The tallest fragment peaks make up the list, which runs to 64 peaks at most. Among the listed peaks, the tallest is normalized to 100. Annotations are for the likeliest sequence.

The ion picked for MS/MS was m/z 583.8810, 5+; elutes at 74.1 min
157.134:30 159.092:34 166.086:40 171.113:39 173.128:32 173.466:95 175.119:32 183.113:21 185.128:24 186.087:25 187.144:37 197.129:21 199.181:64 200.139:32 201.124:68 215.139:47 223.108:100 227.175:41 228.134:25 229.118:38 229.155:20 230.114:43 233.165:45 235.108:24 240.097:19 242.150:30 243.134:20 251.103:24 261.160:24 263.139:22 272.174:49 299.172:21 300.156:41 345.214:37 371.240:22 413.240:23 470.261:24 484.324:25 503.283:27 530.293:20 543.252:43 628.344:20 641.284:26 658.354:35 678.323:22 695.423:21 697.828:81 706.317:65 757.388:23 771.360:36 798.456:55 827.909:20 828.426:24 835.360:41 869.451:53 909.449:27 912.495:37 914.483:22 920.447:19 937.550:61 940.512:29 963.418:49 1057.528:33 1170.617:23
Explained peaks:
  641.284 y11 2+
  697.828 y12 2+
  771.360 y13 2+
  827.909 y14 2+
  920.447 y16 2+
  543.252 b5
  706.317 b6
  835.360 b7
  963.418 b8
  200.139 y2-H2O
  201.124 y2-NH3
  235.108 b4-NH3 2+
  678.323 a6
  299.172 int(IAN)
  503.283 int(LFLE)
Best candidate: AREEGYEQIANLFLETAHNEMNHAK
ID confidence: good
Calculated monoisotopic mass: 2914.3668 Da; Error: +0.6 ppm; Explained intensity: 25%; Bond coverage: 9 of 24; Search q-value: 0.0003; Observed mass: 2914.369 Da

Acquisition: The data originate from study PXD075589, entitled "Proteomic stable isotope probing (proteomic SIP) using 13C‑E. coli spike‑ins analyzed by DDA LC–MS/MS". Peptides were produced with trypsin as the protease. Instrument: Orbitrap Fusion; fragmentation: HCD.